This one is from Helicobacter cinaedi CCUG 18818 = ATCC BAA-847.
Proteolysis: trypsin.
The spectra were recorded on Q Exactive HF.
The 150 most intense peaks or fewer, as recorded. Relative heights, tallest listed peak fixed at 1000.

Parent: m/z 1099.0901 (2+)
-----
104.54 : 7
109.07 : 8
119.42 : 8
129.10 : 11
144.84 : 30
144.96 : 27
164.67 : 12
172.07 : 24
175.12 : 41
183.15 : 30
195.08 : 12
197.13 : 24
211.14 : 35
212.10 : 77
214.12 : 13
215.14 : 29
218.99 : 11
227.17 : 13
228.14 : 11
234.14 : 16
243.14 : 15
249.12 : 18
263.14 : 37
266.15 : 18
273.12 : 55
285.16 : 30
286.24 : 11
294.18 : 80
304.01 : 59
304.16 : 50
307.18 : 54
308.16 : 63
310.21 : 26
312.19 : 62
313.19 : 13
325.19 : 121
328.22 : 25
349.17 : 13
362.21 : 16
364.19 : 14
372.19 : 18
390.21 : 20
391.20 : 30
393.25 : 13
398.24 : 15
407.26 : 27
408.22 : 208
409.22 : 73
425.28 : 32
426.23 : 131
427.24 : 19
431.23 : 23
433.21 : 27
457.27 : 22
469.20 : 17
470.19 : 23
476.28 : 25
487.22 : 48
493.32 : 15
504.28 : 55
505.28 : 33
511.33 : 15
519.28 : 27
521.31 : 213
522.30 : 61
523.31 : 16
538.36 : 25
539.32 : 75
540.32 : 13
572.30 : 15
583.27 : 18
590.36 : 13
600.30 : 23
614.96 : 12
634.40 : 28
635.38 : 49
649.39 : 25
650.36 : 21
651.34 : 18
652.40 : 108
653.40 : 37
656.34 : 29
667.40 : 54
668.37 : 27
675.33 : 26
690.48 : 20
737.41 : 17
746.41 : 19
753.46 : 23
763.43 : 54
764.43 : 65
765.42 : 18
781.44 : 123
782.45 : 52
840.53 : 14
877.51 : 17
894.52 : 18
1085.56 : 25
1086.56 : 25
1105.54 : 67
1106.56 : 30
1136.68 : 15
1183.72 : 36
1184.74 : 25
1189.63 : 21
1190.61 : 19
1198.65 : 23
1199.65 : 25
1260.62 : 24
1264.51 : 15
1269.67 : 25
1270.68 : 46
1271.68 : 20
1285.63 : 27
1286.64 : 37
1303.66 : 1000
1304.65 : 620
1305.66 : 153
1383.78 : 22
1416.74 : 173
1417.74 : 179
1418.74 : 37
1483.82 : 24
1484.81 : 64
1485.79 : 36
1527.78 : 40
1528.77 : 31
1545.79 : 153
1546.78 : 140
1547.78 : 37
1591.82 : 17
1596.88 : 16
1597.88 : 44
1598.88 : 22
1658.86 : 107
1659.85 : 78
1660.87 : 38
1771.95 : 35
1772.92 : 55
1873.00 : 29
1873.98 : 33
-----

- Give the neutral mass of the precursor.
  2196.166 Da [(m/z − 1.00728) × 2].

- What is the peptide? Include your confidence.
  NPLTLLEIPTPAYVLEEER - confident

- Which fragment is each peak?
  175.12 y1 | 304.16 y2 | 433.21 y3 | 675.33 y5 | 1105.54 y9 | 1303.66 y11 | 1416.74 y12 | 1545.79 y13 | 1658.86 y14 | 1771.95 y15 | 1873.00 y16 | 212.10 b2 | 325.19 b3 | 426.23 b4 | 539.32 b5 | 652.40 b6 | 781.44 b7 | 894.52 b8 | 1285.63 y11-18 | 1286.64 y11-17 | 1527.78 y13-18 | 195.08 b2-17 | 307.18 b3-18 | 308.16 b3-17 | 408.22 b4-18 | 521.31 b5-18 | 522.30 b5-17 | 634.40 b6-18 | 635.38 b6-17 | 763.43 b7-18 | 764.43 b7-17 | 877.51 b8-17 | 511.33 a5 | 753.46 a7 | 183.15 internal PL-28 | 197.13 internal LT-18 | 211.14 internal PL | 215.14 internal LT | 227.17 internal LL | 243.14 internal LE | 263.14 internal YV | 294.18 internal PLT-18 | 310.21 internal LTL-18 | 312.19 internal PLT | 328.22 internal LTL | 425.28 internal PLTL | 431.23 internal PAYV | 457.27 internal TLLE | 538.36 internal PLTLL | 667.40 internal PLTLLE | 313.19 internal PLT+i | 427.24 b4+i | 523.31 b5-17+i | 540.32 b5+i | 782.45 b7+i | 1304.65 y11+i | 1305.66 y11+2i | 1417.74 y12+i | 1418.74 y12+2i | 1528.77 y13-18+i | 1546.78 y13+i | 1547.78 y13+2i | 1659.85 y14+i | 1660.87 y14+2i

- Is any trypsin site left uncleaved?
  There are none.

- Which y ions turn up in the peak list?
  y1, y2, y3, y5, y9, y11, y12, y13, y14, y15 and y16.

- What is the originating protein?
  Carboxynorspermidine/carboxyspermidine decarboxylase (nspC, A0AAI8QGC8), residues 3 to 21.

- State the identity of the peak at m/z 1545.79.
  m/z 1545.79, ion y13, the last 13 residues (EIPTPAYVLEEER), charge 1+.